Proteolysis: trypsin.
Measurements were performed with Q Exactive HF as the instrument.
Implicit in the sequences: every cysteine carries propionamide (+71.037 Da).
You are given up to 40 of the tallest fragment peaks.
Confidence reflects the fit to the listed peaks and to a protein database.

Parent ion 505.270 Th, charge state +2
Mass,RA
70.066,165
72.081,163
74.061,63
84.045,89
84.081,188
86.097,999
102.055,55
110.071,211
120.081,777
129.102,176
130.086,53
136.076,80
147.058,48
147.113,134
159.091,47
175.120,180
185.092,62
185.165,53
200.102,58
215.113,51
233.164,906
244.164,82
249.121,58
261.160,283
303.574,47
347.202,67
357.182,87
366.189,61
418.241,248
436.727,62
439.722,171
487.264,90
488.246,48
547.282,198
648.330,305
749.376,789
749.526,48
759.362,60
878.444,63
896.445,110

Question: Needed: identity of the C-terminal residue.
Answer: Arginine [R].

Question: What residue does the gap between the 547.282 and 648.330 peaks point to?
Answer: A difference of 101.048 is observed; it matches threonine (T), residue mass 101.048.

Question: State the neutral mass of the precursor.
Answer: Evaluating 2 × (m/z − 1.00728) gives 1008.525 Da.

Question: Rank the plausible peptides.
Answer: LFTTEATAR, probability 99%

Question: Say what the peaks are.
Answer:
immonium T 74.061
immonium E-H2O 84.045
immonium L/I 86.097
immonium E 102.055
immonium F 120.081
y1 175.120
a2 233.164
internal-FT 249.121
b2 261.160
y3 347.202
y7-H2O++ 366.189
y4 418.241
y8-H2O++ 439.722
y5 547.282
y6 648.330
y7 749.376
y8 896.445

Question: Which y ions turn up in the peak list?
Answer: y1, y3, y4, y5, y6, y7 and y8.